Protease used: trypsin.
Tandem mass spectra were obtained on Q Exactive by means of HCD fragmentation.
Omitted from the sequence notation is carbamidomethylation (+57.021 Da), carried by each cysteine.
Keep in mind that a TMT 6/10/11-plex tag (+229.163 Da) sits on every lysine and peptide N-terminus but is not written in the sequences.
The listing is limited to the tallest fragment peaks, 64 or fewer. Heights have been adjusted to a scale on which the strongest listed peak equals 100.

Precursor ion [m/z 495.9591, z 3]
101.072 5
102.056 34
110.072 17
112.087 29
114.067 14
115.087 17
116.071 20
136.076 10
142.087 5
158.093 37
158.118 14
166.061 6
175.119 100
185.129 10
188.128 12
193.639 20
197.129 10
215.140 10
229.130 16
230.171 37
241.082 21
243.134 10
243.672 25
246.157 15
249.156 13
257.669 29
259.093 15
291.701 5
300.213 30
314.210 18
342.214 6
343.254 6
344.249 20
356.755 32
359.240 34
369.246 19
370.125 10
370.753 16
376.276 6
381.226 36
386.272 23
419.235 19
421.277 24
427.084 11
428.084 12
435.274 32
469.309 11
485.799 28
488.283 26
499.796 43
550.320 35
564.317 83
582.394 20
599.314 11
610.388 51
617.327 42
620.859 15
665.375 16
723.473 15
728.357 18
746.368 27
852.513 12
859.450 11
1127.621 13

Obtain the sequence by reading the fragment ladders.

For precursor m/z 495.9591 and charge 3+: neutral mass 1484.855 Da.

Take water plus a proton (19.018) as the start and read the y series from the C-terminus:
y1 175.119: +156.101 = R
y2 246.157: +71.038 = A
y3 359.240: +113.083 = L/I
y4 488.283: +129.043 = E
y5 617.327: +129.044 = E
y6 746.368: +129.041 = E
y7 859.450: +113.082 = L/I
Step from the final y ion to the whole peptide (MH+): 626.41 = a gap of unknown composition

b series | from N-terminus | start H+ (1.007):
b1 386.272: +385.265 = R with the terminal +229.16
b? 1127.621: +741.349 = a gap of unknown composition
Step from the last b ion to MH+ less water: 340.23 = a gap of unknown composition

Joining the ladders at b 386.272 and y 859.450: 241.15 = maybe L/I + Q; order not shown

So far the sequence reads R[241.15 Da]LEEELAR, with masses in place of the unread parts. Each L may be isoleucine.

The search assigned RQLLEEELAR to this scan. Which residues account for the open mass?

241.15 Da is QL, whose residues add up to 241.143.
Total: 1484.851 Da calculated, 1484.855 Da from the precursor.

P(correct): 99%
Interpreted peaks:
ion	m/z
y1	175.119
b7 2+	564.317
b3-NH3	610.388
b6 2+	499.796
y5	617.327
y1-NH3	158.093
whole tag	230.171
y3	359.240
imm. E	102.056
b5 2+	435.274
b2 2+	257.669
imm. R-NH3	112.087
y6	746.368
y4	488.283
b1	386.272
int. EE-H2O	241.082
b1 2+	193.639
b3 2+	314.210
y6-H2O	728.357
b4 2+	370.753
y2-NH3	229.130
int. EE	259.093
y2	246.157
b4-NH3	723.473
b8 2+	620.859
b2-NH3 2+	249.156
b7	1127.621
b5-NH3	852.513
y5-H2O	599.314
y7	859.450
int. LE	243.134
int. LE-CO	215.140
int. LA	185.129
y3-NH3	342.214
imm. Q	101.072